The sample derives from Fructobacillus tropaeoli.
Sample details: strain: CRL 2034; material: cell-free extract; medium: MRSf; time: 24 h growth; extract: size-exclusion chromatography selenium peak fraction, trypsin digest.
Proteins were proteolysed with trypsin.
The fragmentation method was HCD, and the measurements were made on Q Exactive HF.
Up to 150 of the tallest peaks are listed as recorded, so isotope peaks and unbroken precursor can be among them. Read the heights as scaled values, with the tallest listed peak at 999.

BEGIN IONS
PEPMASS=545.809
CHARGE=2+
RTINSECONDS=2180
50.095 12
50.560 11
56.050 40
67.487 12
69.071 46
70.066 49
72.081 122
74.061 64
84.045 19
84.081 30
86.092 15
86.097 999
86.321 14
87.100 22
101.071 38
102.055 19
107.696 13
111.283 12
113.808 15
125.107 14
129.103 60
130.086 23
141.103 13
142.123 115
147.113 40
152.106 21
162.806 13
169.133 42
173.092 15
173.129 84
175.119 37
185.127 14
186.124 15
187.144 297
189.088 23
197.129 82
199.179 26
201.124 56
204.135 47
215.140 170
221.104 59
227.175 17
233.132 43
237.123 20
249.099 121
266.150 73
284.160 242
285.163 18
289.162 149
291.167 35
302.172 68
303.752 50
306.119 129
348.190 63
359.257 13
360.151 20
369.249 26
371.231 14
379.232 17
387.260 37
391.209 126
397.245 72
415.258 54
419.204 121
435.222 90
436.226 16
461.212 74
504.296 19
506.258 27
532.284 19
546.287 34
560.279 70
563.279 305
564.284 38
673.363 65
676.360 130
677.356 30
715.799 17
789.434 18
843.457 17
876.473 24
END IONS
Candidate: ITSLIGASGSGK
Confidence: near certain, 99%
Calculated mass: 1089.6030 Da | Backbone bonds with an ion: 10 of 11 | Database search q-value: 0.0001 | Source protein: ATPase component (PstB) (FTRO_0013610, A0A3F3GZ30) | Location: 63-74 | Stretches of unproven order: I1-T2
Identified fragments: 86.10 imm(L/I); 563.28 y7; 187.14 a2; 284.16 b3-H2O; 215.14 b2; 676.36 y8; 435.22 y5; 173.13 int. SL-CO; 197.13 b2-H2O; 397.25 b4-H2O; 302.17 b3; 74.06 imm(T); 348.19 y4; 129.10 y1-H2O; 201.12 int. SL; 415.26 b4; 204.14 y2; 147.11 y1; 564.28 y7 isotope; 387.26 a4; 291.17 y3; 84.08 imm(K-NH3); 506.26 y6; 199.18 int. LI-CO; 876.47 y10; 130.09 y1-NH3; 189.09 int. TS; 87.10 imm(L/I) isotope; 285.16 b3-H2O isotope; 227.18 int. LI; 436.23 y5 isotope; 186.12 y2-H2O; 371.23 int. SLIG